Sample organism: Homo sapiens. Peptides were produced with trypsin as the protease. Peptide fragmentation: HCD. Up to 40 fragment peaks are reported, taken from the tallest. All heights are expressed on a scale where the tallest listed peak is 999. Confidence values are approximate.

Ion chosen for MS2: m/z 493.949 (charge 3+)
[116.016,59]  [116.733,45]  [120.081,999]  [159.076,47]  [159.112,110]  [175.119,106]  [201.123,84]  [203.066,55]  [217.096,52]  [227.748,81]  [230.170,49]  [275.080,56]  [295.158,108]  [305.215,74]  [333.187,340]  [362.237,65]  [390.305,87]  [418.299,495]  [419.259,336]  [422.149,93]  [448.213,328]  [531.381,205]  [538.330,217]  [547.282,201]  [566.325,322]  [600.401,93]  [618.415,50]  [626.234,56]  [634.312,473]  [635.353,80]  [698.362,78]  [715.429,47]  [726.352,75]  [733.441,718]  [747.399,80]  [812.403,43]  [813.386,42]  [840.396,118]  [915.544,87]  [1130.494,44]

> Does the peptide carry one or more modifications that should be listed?
Yes. Modification list: a TMTpro tag on the N-terminus.

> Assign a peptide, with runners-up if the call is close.
(+304.21)-LLSDLSVDSAR
Assignment confidence: 0.99
Close rivals: nothing close

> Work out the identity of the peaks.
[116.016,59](unassigned)  [116.733,45](unassigned)  [120.081,999](unassigned)  [159.076,47](int. SA)  [159.112,110](unassigned)  [175.119,106](y1)  [201.123,84](int. LS)  [203.066,55](int. SD)  [217.096,52](unassigned)  [227.748,81](unassigned)  [230.170,49](unassigned)  [275.080,56](unassigned)  [295.158,108](unassigned)  [305.215,74](tag ion)  [333.187,340](y3)  [362.237,65](unassigned)  [390.305,87](a1)  [418.299,495](b1)  [419.259,336](unassigned)  [422.149,93](unassigned)  [448.213,328](y4)  [531.381,205](b2)  [538.330,217](unassigned)  [547.282,201](y5)  [566.325,322](unassigned)  [600.401,93](b3-H2O)  [618.415,50](b3)  [626.234,56](unassigned)  [634.312,473](y6)  [635.353,80](unassigned)  [698.362,78](unassigned)  [715.429,47](b4-H2O)  [726.352,75](unassigned)  [733.441,718](b4)  [747.399,80](y7)  [812.403,43](unassigned)  [813.386,42](unassigned)  [840.396,118](unassigned)  [915.544,87](b6-H2O)  [1130.494,44](unassigned)

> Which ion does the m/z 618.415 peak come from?
Identity of m/z 618.415: b3 - the first 3 residues (LLS), charge 1+.